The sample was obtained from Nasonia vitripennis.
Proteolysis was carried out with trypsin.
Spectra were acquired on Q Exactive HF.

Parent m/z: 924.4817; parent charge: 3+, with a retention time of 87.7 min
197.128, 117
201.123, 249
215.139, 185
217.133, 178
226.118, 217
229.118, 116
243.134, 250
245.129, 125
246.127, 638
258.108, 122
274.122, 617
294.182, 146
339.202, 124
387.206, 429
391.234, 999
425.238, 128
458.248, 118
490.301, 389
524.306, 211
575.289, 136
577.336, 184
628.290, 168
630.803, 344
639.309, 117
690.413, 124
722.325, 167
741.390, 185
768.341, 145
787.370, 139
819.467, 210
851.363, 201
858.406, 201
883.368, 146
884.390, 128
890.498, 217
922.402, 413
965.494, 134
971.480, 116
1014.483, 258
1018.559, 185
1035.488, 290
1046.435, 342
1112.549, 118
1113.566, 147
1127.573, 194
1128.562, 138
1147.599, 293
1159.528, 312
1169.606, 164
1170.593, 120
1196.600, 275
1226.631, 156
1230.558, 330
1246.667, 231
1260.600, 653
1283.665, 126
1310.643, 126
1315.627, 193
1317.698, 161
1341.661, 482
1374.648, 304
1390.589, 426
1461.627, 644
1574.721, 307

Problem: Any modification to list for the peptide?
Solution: No, nothing to report.

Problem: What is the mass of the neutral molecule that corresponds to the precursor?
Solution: 2770.423 Da, calculated as (m/z − 1.00728) × 3.

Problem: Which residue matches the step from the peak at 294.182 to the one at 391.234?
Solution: Between the peaks lies a gap of 97.052, matching proline (P), for which the residue mass is 97.053.

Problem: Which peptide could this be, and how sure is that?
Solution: LGSTVNGQQELVDIAVEQAELSVPFK
Estimated confidence: fairly high
Other possibilities: n/a

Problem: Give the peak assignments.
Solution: 294.18 y2 | 391.23 y3 | 490.30 y4 | 577.34 y5 | 690.41 y6 | 819.47 y7 | 890.50 y8 | 1014.48 b10 | 1018.56 y9 | 1127.57 b11 | 1147.60 y10 | 1226.63 b12 | 1246.67 y11 | 1317.70 y12 | 1341.66 b13

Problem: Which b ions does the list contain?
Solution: b10, b11, b12 and b13.

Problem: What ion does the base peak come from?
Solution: m/z 391.234 = y3; the last 3 residues (PFK), charge 1+.